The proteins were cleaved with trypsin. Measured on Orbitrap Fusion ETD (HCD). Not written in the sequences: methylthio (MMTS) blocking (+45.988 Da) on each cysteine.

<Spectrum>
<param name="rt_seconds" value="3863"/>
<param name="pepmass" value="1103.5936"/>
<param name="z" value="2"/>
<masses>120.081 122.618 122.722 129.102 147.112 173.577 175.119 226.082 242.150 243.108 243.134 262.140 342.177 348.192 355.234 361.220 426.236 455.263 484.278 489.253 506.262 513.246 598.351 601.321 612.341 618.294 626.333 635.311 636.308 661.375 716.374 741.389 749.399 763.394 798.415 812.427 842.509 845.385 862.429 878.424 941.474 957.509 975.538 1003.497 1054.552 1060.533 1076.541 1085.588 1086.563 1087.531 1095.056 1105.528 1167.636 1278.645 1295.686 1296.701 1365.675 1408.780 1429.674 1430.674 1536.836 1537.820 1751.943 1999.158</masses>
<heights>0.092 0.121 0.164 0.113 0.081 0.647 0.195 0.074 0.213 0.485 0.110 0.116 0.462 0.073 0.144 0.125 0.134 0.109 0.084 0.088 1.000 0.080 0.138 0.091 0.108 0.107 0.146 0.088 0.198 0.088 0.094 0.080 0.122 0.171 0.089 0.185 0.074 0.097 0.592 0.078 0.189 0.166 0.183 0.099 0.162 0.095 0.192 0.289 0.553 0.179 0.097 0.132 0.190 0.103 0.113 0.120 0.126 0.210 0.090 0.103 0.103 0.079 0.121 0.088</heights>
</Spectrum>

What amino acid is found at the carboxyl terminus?
The residue is lysine (K).

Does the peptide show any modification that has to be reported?
None to report.

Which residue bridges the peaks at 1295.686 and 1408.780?
Taking the difference yields 113.094, in agreement with leucine or isoleucine (L/I), residue mass 113.084.

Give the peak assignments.
147.112  y1
612.341  y5
741.389  y6
812.427  y7
941.474  y8
1054.552  y9
1167.636  y10
1295.686  y11
1408.780  y12
1536.836  y13
1751.943  y15
243.108  b2
342.177  b3
455.263  b4
798.415  b7
129.102  y1-H2O
226.082  b2-NH3
355.234  int LQL
484.278  int QLLE

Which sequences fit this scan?
NQVLSQQLQLLEAEHNTLK, high

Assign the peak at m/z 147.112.
m/z 147.112 is due to y1, that is, the last residue (K), charge 1+.

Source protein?
Golgb1 protein (Golgb1, B2RWW2), residues 297 to 315.